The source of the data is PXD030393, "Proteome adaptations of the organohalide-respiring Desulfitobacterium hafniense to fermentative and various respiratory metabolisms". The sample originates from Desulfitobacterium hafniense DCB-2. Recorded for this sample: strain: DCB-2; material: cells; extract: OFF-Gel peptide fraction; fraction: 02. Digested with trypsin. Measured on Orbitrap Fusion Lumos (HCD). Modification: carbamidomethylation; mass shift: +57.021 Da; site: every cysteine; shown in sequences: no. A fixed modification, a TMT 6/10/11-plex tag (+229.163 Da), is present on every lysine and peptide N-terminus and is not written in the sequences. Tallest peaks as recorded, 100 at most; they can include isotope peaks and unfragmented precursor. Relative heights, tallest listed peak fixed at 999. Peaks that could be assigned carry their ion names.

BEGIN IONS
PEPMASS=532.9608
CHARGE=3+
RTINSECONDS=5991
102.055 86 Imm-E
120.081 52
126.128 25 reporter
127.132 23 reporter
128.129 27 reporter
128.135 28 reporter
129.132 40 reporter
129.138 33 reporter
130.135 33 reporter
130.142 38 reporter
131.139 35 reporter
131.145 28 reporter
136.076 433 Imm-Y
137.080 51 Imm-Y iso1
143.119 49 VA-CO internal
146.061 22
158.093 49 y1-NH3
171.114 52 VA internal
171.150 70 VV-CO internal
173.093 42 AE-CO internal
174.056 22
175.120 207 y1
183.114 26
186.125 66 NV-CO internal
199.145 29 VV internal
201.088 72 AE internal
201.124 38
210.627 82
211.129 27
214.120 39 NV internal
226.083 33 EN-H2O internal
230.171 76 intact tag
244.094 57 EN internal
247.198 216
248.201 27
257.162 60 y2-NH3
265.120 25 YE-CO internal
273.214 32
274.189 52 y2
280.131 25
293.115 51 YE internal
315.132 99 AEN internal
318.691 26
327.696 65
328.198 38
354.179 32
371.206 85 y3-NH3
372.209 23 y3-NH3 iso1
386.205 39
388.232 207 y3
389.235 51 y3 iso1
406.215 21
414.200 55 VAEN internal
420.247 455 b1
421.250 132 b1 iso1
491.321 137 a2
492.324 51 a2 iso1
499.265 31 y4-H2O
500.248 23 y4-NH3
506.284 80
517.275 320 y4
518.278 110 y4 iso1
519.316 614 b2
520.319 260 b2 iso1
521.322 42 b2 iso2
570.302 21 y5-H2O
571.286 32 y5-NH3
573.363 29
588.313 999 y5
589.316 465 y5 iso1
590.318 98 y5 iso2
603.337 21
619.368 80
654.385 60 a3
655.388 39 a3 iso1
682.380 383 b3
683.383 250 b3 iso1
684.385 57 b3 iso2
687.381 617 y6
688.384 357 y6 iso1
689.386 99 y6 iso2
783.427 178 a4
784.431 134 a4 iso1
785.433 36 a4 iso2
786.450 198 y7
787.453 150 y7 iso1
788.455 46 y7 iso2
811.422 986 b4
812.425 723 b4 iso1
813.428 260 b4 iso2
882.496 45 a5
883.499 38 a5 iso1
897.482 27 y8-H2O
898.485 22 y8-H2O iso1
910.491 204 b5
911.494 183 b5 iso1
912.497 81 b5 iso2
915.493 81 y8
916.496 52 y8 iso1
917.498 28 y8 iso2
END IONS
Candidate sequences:
1. W(kyn)VYEVVAENVR (fairly confident, 90%)
Modifications: oxidation to kynurenine on W1
Elemental formula: C70[13C]4H114N17[15N]O21
Precursor error: +6.0 ppm
Cleavages seen: 10 of 10